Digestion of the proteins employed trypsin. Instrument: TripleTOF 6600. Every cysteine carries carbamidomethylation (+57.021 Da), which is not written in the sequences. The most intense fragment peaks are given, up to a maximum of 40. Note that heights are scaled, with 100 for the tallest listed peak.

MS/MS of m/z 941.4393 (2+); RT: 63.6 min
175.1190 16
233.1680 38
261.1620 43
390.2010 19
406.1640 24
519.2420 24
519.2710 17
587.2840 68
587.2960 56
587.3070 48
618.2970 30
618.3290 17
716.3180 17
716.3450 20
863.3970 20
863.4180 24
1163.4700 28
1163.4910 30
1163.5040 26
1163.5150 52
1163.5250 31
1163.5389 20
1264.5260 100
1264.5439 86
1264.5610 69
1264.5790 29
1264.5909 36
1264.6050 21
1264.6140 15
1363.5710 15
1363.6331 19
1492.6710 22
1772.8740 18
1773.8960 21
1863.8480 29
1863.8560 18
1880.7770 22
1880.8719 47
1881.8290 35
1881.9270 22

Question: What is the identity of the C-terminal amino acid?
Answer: Arginine, written R.

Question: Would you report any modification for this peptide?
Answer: None.

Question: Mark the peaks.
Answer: {"175.1190": "y1", "233.1680": "a2", "261.1620": "b2", "390.2010": "b3", "406.1640": "int FEE", "519.2420": "b4", "587.2960": "y4", "716.3450": "y5", "863.3970": "y6", "1163.5150": "y9", "1264.5610": "y10", "1363.6331": "y11", "1492.6710": "y12"}

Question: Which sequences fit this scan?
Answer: LFEEVTGNEFEPWER (almost certain)

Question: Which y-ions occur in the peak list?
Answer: y1, y4, y5, y6, y9, y10, y11 and y12.

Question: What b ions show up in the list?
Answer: b2, b3 and b4.

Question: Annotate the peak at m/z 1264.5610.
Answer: Ion: y10. m/z: 1264.5610. Corresponds to the last 10 residues (TGNEFEPWER), charge 1+.

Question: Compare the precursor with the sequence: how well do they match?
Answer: The m/z calculates to 941.4363, so the error is +3.2 ppm.